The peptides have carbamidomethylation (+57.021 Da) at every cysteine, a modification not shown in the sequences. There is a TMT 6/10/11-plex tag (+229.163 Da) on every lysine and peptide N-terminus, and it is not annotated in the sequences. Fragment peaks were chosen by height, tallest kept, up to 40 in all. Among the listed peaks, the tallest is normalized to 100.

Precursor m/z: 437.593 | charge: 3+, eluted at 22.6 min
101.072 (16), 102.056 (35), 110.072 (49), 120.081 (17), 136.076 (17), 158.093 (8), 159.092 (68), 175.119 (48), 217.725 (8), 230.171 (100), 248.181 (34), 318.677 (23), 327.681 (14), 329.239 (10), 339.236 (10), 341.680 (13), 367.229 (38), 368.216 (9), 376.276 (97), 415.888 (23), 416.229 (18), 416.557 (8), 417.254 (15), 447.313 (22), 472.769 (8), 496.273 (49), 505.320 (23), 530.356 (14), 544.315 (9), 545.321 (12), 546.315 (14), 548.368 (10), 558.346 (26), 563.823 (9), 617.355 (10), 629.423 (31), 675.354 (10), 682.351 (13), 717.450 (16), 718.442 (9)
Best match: HEWVT[Dehydrated]AK (90%)
PTMs: dehydration on T5
Measured neutral mass: 1309.757 Da
Residues whose order the peaks leave open: none
Labelled peaks: 102.06: imm(E), 110.07: imm(H), 159.09: imm(W), 230.17: tag ion, 339.24: a(1), 341.68: b(3)++, 367.23: b(1), 376.28: y(1), 447.31: y(2), 472.77: y(6)++, 496.27: b(2), 530.36: y(3), 629.42: y(4), 682.35: b(3)

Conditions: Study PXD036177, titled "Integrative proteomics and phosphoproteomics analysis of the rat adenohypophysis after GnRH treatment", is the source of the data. Species of origin: Rattus norvegicus. Sample details: material: adenohypophysis; multiplexed conditions: negative control and GnRH (gonadorelin) treated. The proteins had been digested by trypsin. The fragmentation method was HCD, and the measurements were made on Q Exactive HF.